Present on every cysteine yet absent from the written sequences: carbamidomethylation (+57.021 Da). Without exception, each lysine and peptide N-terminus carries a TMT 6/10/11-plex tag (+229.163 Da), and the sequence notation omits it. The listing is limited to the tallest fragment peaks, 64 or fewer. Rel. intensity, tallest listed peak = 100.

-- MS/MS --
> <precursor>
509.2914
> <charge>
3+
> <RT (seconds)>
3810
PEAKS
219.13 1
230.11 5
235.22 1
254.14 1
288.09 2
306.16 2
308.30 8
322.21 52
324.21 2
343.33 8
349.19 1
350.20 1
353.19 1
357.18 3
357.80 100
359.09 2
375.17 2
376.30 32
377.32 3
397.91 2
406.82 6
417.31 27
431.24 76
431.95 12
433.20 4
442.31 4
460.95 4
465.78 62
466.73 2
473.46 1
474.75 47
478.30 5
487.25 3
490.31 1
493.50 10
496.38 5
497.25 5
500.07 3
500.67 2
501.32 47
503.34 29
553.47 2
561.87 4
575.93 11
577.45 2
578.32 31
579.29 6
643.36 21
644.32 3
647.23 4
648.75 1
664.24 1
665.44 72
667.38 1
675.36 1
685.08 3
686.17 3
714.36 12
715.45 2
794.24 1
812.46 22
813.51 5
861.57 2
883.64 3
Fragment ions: b3²⁺ (322.21) | b1 (343.33) | b4²⁺ (357.80) | y1 (376.30) | y1 iso1 (377.32) | y5²⁺ (406.82) | b5²⁺ (431.24) | y6²⁺ (442.31) | b6-H2O²⁺ (465.78) | b6²⁺ (474.75) | a2 (478.30) | b7-H2O²⁺ (501.32) | precursor-H2O³⁺ (503.34) | b8²⁺ (575.93) | y3 (578.32) | y3 iso1 (579.29) | b3 (643.36) | b3 iso1 (644.32) | y4 (665.44) | b4 (714.36) | b4 iso1 (715.45) | y5 (812.46) | y5 iso1 (813.51) | y6 (883.64)
Putative peptide: LYHAFSAMK [99%]
PTMs: only the fixed ones
Elemental formula: C66[13C]8H114N14[15N]2O16S
Error: -0.3 ppm
Intensity explained: 82%
Cleavages seen: 6 of 8
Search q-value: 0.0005
Protein match: Plasma protease C1 inhibitor (SERPING1, P05155)
Location: 153-161
Protein's organism: Homo sapiens
Neutral mass: 1524.852 Da
Residues the ladder does not order: Y2-H3, A7-M8

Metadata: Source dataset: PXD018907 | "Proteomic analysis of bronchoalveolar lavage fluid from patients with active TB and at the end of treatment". The sample comes from Homo sapiens. Conditions of this sample: material: bronchoalveolar lavage fluid supernatant; mixed groups: active TB pretreatment and end of treatment in one TMT set; extract: albumin and IgG depleted, C18 StageTip fractionated peptides; fraction: fraction 9. Digest: trypsin. The measurements used Orbitrap Fusion Lumos as the mass spectrometer and CID for fragmentation. The fragment scans are low resolution (about ±0.5 m/z).